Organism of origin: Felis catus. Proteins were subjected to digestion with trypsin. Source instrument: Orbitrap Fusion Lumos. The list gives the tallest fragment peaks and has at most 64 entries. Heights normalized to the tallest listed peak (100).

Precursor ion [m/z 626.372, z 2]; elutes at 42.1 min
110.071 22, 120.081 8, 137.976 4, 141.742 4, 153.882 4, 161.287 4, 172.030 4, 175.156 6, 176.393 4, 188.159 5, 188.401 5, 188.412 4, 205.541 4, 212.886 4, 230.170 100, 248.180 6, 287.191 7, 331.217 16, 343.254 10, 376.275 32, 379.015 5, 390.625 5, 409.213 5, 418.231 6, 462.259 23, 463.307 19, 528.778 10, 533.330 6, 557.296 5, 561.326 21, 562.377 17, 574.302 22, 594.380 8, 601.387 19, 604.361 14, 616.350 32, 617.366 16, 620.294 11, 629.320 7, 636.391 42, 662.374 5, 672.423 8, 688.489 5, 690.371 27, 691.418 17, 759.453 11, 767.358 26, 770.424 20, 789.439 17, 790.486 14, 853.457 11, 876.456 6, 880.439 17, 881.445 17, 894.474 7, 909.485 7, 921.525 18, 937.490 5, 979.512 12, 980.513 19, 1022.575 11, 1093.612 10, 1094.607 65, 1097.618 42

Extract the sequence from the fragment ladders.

Neutral mass 1250.729 Da (precursor m/z 626.372, 2+).

y-ion ladder, read starting at the C-terminus, from H2O plus a proton (19.018):
y1 376.275: +357.257 = K(+229.16)
y2 463.307: +87.032 = S
y3 562.377: +99.070 = V
y4 691.418: +129.041 = E
y5 790.486: +99.068 = V
y6 921.525: +131.039 = M
From: last y ion; to: whole peptide (MH+); difference: 330.21 = T with the terminal +229.16

The b ladder begins at 1.007 (a proton) and is read from the N-terminus:
b1 331.217: +330.210 = T with the terminal +229.16
b2 462.259: +131.042 = M
b3 561.326: +99.067 = V
b4 690.371: +129.045 = E
b5 789.439: +99.068 = V
From: last b ion; to: whole peptide (MH+ - H2O); difference: 444.29 = maybe K(+229.16) + S; order not shown

Peptide: [+229.1629]-TMVEVSK[+229.1629] | calculated mass: 1250.731 Da.

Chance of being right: 99%
Peaks accounted for: 230.170 is whole tag; 331.217 is b1; 376.275 is y1; 462.259 is b2; 463.307 is y2; 533.330 is a3; 561.326 is b3; 562.377 is y3; 617.366 is precursor-H2O^2; 662.374 is a4; 690.371 is b4; 691.418 is y4; 789.439 is b5; 790.486 is y5; 921.525 is y6